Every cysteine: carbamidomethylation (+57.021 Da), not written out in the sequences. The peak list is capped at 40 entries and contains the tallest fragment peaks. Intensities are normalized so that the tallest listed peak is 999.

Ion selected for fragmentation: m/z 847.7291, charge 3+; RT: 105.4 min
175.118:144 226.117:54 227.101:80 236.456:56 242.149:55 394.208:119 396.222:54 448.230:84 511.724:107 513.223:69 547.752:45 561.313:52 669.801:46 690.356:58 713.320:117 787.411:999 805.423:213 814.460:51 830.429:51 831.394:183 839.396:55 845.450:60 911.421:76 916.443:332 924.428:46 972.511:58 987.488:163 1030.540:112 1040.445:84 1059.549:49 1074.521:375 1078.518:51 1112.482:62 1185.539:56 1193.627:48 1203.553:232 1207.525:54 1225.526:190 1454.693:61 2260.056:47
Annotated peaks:
mz,ion
175.118,y(1)
226.117,int(PQ)
227.101,int(EP)
394.208,y(6)(2+)
396.222,b(4)
448.230,y(3)
561.313,y(4)
690.356,y(5)
787.411,y(6)
916.443,y(7)
987.488,y(8)
1040.445,b(10)
1074.521,y(9)
1185.539,y(10)-H2O
1203.553,y(10)
1207.525,b(12)-H2O
1225.526,b(12)
Matches:
* LGPQDSDPTEANLESAEPELCIR (confident, 99%)
Monoisotopic mass: 2540.1701 Da; Precursor error: -1.8 ppm; Bond coverage: 12 of 22; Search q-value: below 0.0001; Observed mass: 2540.165 Da; Stretches of unproven order: L1-Q4, D5-E10, A11-N12, C21-I22

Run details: The sample comes from Rattus norvegicus. The enzyme used for digestion was trypsin. Acquisition instrument: Q Exactive.